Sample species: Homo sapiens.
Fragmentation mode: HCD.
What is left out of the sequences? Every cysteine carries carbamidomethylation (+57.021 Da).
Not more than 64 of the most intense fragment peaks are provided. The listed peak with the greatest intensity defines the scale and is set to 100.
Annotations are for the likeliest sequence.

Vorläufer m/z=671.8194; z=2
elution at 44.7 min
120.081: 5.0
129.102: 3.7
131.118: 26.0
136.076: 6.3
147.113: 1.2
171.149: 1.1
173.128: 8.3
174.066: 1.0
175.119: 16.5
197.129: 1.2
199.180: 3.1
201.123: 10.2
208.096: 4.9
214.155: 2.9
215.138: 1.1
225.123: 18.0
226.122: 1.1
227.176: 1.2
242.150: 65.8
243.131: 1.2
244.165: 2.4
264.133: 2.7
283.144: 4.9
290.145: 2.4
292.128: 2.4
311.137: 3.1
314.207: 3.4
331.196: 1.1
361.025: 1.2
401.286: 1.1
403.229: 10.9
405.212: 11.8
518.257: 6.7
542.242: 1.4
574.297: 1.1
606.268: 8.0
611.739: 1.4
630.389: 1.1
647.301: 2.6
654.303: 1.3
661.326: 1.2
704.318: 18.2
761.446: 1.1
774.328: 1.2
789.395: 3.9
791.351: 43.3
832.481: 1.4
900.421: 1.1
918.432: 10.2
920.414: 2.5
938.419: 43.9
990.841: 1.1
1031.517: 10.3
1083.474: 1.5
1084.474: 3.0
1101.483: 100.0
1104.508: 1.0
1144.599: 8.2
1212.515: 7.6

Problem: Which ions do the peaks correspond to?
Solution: 175.119 [y1+ +R]; 290.145 [y2+ +D]; 403.229 [y3+ +L]; 518.257 [y4+ +D]; 647.301 [y5+ +E]; 704.318 [y6+ +G]; 791.351 [y7+ +S]; 938.419 [y8+ +F]; 1101.483 [y9+ +Y]; 242.150 [b2+ +LQ]; 405.212 [b3+ +Y]; 774.328 [y7-NH3+]; 920.414 [y8-H2O+]; 1083.474 [y9-H2O+]; 542.242 [y9-H2O++]; 1212.515 [y10-NH3+]; 606.268 [y10-H2O++]; 225.123 [b2-NH3+]; 214.155 [a2+]; 264.133 [int. QY-CO]; 283.144 [int. YF-CO]; 292.128 [int. QY]; 311.137 [int. YF]; 120.081 [F immonium]; 136.076 [Y immonium]

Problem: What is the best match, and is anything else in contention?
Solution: LQYFSGEDLDR 99%

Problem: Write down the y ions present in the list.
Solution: y1, y2, y3, y4, y5, y6, y7, y8 and y9.

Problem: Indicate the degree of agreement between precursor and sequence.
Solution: The calculated m/z comes out at 671.8173, for an error of +3.1 ppm.

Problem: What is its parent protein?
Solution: RIB43A-like with coiled-coils protein 1 (RIBC1, Q8N443), residues 139 to 149.